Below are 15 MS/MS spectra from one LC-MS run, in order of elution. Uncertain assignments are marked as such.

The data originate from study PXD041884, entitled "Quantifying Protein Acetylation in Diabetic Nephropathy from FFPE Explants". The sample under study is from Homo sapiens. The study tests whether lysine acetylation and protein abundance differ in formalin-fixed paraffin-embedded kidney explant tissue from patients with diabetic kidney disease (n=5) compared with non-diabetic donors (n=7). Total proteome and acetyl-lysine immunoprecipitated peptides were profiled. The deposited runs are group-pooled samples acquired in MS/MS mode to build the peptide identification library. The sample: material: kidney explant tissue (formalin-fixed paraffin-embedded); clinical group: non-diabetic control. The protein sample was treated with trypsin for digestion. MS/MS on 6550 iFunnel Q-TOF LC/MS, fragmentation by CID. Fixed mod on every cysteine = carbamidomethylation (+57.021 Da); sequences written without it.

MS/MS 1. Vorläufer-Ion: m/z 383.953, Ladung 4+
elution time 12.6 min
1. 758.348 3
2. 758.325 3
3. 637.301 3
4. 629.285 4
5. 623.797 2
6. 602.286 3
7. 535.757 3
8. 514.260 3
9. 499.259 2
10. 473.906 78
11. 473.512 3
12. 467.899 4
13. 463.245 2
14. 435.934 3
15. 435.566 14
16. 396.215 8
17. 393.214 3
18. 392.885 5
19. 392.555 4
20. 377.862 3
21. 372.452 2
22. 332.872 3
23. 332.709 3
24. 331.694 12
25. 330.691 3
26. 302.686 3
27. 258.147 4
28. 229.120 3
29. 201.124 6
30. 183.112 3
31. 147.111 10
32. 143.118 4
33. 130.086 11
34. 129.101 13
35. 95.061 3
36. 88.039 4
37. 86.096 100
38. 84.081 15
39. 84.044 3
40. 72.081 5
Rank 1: LDELRDEGK[Methyl]ASSAK (probable)
Chemical formula: C63H109N19O25
Monoisotopic mass: 1531.7842 Da
Explained intensity: 79%
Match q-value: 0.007
From protein: Albumin (ALB, P02768)
Species: Homo sapiens
Order taken from the database: L4-D6, G8-K9, A10-A13
Assignments:
- 84.044: imm E-H2O
- 84.081: imm K-NH3
- 86.096: imm L/I
- 88.039: imm D
- 129.101: y1-H2O
- 130.086: y1-NH3
- 147.111: y1
- 201.124: a2
- 229.120: b2
- 331.694: y7²⁺
- 392.555: y11³⁺
- 396.215: y8²⁺
- 435.566: y12³⁺
- 463.245: y5
- 473.906: y13³⁺
- 514.260: internal DELR

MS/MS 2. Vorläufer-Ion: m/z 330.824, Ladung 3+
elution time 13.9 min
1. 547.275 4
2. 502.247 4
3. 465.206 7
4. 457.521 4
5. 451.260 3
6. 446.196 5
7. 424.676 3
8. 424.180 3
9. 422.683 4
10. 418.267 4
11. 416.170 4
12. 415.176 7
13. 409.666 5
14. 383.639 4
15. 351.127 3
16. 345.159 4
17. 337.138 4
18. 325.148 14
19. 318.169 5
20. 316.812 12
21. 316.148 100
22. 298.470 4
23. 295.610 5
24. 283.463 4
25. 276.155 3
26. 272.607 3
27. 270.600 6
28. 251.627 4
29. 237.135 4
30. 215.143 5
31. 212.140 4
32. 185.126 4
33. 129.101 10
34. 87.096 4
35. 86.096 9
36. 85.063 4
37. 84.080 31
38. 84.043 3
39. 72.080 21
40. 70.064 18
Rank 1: VHLTPEEK with a calcium ion in place of two protons (+37.947 Da); the site is not settled (unlikely)
Assignments:
- 70.064: imm P
- 72.080: imm V
- 84.043: imm E-H2O
- 84.080: imm K-NH3
- 86.096: imm L/I
- 129.101: y1-H2O
- 237.135: b2
- 270.600: y4²⁺
- 276.155: y2
- 325.148: precursor-NH3³⁺
- 422.683: b7²⁺
- 446.196: y7²⁺
- 451.260: b4

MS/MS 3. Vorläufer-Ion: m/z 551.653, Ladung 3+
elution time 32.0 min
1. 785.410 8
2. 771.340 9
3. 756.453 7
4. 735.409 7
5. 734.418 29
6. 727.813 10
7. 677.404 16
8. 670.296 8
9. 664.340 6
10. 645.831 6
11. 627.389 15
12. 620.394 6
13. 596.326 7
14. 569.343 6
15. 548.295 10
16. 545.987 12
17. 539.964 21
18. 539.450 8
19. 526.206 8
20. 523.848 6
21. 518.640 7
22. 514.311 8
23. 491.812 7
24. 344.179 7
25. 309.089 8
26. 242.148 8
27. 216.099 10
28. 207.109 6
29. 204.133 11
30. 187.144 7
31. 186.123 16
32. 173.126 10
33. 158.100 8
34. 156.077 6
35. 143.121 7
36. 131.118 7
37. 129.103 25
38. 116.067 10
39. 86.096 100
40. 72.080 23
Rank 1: unidentified

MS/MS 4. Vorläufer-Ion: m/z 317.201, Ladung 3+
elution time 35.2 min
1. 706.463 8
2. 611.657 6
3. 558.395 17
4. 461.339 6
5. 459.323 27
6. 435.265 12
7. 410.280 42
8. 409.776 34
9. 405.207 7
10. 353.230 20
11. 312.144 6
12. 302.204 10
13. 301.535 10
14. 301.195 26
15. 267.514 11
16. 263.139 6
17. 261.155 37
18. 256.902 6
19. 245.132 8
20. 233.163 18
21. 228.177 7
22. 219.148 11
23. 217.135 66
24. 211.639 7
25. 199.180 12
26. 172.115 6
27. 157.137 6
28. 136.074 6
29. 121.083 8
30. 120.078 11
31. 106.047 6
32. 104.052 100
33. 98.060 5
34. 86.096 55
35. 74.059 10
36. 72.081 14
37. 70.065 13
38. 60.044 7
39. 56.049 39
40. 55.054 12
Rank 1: MIFVGIK[Methyl]K (likely) / MIFVGIKK[Methyl] (unlikely)
These differ only in where the modification sits.
From protein: Cytochrome c (CYCS, P99999)
Species: Homo sapiens
Assignments, taking the likeliest candidate:
- 72.081: imm V
- 74.059: y1²⁺
- 86.096: imm L/I
- 104.052: imm M
- 120.078: imm F
- 217.135: a2
- 233.163: internal IF-CO
- 245.132: b2
- 261.155: internal IF
- 353.230: y6²⁺
- 409.776: y7²⁺
- 459.323: y4
- 558.395: y5

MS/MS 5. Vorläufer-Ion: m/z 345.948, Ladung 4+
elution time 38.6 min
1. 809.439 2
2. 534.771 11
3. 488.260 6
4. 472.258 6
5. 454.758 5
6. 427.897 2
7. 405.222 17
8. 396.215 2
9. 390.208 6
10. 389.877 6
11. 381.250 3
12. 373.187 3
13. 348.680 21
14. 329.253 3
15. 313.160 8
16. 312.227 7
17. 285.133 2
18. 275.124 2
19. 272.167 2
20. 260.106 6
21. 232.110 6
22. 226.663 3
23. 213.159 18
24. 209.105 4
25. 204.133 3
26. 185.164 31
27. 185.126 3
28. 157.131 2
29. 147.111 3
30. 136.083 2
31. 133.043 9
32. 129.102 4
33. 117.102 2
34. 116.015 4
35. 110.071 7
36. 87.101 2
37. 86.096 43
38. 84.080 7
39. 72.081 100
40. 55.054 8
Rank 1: VILENIASHEPR as its M+3 isotope (unlikely)
Assignments:
- 72.081: imm V
- 86.096: imm L/I
- 87.101: imm L/I+i
- 110.071: imm H
- 185.164: a2
- 213.159: b2
- 313.160: y5²⁺
- 348.680: y6²⁺
- 396.215: y7-H2O²⁺
- 405.222: y7²⁺
- 809.439: y7

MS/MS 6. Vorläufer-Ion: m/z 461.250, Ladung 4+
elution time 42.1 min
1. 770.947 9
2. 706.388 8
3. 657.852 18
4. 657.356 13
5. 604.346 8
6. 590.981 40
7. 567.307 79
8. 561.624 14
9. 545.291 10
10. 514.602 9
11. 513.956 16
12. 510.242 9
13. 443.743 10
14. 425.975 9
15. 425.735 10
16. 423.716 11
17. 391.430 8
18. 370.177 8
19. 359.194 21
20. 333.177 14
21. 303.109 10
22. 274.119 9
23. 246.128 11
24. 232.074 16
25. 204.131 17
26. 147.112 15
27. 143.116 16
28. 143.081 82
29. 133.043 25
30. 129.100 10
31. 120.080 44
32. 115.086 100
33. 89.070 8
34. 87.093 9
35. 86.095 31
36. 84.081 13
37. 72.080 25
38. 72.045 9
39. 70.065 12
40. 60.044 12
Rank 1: none found

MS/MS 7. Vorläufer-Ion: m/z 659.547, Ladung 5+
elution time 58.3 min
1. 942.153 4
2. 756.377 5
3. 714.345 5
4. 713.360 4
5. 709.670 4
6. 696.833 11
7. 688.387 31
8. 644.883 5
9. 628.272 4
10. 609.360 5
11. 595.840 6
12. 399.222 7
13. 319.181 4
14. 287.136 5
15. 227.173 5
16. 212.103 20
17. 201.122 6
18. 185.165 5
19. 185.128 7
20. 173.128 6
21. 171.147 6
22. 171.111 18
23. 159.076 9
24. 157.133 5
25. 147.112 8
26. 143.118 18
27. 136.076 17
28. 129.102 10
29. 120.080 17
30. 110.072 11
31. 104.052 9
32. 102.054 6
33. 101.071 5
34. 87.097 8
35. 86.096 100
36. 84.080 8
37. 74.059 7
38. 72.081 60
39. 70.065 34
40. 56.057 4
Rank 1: unknown

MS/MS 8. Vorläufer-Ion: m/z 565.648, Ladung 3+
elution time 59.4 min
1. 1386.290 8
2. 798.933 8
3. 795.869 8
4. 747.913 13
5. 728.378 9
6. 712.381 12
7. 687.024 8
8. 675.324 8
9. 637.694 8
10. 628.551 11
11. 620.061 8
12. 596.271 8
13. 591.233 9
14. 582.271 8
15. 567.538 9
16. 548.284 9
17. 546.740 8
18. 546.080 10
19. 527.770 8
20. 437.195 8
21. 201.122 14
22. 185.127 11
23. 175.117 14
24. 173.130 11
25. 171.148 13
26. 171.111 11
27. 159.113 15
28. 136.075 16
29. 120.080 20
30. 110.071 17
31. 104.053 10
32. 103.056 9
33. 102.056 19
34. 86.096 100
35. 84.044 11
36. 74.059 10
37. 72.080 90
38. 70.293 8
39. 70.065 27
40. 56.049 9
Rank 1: none found

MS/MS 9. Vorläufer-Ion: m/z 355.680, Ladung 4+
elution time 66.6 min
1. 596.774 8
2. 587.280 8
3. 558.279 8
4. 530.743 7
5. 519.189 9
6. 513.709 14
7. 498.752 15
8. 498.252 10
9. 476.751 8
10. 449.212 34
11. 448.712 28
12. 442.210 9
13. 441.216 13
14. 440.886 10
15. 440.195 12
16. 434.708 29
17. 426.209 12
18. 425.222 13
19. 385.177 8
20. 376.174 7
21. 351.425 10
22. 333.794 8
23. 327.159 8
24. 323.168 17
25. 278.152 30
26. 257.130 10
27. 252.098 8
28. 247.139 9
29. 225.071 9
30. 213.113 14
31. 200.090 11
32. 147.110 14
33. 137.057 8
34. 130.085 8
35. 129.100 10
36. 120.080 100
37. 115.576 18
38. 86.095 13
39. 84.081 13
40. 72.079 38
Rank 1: VFLQQLEVFMK + a calcium ion in place of two protons (+37.947 Da) (site open) (probable)
From protein: Betaine--homocysteine S-methyltransferase 1 (BHMT, Q93088)
Species: Homo sapiens
Assignments:
- 72.079: imm V
- 84.081: imm K-NH3
- 86.095: imm L/I
- 120.080: imm F
- 130.085: y1-NH3
- 147.110: y1
- 213.113: y3²⁺
- 247.139: b2
- 278.152: y2
- 351.425: precursor-NH3⁴⁺
- 425.222: y3
- 530.743: y8²⁺
- 587.280: y9²⁺

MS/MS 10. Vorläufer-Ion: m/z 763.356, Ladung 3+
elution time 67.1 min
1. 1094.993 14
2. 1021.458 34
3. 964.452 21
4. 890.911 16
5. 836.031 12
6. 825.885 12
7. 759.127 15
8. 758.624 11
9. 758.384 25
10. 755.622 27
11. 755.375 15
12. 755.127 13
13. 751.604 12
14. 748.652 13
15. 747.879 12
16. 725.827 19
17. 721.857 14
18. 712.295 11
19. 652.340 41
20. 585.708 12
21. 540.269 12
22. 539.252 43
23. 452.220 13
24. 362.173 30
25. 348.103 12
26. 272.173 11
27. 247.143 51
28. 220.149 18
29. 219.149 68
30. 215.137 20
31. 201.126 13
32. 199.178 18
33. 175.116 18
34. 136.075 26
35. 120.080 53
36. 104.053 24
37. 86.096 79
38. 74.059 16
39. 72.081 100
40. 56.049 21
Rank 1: VFDFELSSQDMTTLLSYNR + a sodium ion in place of a proton (+21.982 Da) (site open) (probable)
From protein: Aldo-keto reductase family 1 member B1 (AKR1B1, P15121)
Species: Homo sapiens
Assignments:
- 72.081: imm V
- 74.059: imm T
- 86.096: imm L/I
- 104.053: imm M
- 120.080: imm F
- 136.075: imm Y
- 175.116: y1
- 215.137: internal TL
- 219.149: a2
- 247.143: b2
- 362.173: b3
- 452.220: y3
- 539.252: y4
- 652.340: y5
- 725.827: y12²⁺
- 825.885: y14²⁺
- 1021.458: y17²⁺
- 1094.993: y18²⁺

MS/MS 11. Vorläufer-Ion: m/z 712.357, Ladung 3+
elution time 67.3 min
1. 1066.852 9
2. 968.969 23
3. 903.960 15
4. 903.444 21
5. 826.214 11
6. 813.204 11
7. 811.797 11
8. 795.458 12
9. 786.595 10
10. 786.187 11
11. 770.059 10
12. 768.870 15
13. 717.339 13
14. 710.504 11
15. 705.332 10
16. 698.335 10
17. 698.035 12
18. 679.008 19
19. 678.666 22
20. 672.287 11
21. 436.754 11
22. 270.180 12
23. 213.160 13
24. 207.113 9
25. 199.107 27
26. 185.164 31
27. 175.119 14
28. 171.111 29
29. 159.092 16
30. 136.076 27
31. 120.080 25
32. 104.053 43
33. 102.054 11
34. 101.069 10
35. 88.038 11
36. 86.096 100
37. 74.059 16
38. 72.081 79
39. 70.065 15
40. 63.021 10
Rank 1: unassigned

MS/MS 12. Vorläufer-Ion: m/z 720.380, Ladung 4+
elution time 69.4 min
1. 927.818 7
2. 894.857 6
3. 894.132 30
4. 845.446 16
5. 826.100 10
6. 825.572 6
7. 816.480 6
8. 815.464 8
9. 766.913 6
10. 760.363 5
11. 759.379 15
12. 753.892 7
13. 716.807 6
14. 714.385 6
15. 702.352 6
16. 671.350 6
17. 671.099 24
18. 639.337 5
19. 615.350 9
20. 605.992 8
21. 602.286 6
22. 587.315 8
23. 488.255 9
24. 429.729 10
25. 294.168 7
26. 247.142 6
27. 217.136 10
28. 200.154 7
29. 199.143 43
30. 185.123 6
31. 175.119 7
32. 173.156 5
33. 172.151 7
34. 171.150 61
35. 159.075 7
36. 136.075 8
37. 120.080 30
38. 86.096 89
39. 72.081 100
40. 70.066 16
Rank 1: unidentified

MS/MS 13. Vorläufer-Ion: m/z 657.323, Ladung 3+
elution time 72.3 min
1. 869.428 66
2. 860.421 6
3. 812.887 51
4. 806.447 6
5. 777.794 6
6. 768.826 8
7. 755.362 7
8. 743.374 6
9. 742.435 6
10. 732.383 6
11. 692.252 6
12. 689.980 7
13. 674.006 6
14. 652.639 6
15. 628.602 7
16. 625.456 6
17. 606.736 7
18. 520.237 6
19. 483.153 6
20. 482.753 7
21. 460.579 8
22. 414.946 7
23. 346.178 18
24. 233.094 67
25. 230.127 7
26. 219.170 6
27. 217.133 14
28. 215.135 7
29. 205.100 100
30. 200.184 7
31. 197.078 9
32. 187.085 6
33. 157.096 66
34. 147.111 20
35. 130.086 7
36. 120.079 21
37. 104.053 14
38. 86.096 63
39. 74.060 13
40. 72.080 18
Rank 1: no peptide assigned

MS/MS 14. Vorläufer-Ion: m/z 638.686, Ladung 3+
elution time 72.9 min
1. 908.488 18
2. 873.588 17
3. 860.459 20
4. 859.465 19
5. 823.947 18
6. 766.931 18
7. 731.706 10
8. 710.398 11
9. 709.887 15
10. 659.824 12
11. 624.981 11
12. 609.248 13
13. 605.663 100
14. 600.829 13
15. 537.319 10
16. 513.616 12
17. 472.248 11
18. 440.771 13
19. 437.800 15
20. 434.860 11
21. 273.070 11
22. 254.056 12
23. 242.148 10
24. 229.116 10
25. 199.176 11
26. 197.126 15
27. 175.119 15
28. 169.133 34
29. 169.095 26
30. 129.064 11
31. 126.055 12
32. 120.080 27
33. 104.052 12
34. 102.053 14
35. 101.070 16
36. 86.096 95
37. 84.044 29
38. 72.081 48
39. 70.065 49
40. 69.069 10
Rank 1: unassigned

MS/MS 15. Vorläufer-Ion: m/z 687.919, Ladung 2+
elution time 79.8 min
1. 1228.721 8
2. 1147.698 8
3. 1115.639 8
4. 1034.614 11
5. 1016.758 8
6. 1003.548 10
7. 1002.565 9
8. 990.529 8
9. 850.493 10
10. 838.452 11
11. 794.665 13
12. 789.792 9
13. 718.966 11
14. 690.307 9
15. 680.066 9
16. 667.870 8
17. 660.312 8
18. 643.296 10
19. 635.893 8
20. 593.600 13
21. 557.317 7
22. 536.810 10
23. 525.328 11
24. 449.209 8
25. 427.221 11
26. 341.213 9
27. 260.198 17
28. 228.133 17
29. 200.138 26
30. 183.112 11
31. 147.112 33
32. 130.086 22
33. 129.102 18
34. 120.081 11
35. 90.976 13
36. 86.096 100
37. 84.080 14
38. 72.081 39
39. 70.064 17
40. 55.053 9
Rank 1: NLLLAEVINIIK and a sodium ion in place of a proton (+21.982 Da), position not fixed by the fragments (probable)
From protein: 4-aminobutyrate aminotransferase, mitochondrial (ABAT, P80404)
Species: Homo sapiens
Assignments:
- 72.081: imm V
- 84.080: imm K-NH3
- 86.096: imm L/I
- 129.102: y1-H2O
- 130.086: y1-NH3
- 147.112: y1
- 200.138: a2
- 228.133: b2
- 260.198: y2
- 341.213: b3
- 850.493: y7
- 1034.614: y9
- 1115.639: b10
- 1147.698: y10
- 1228.721: b11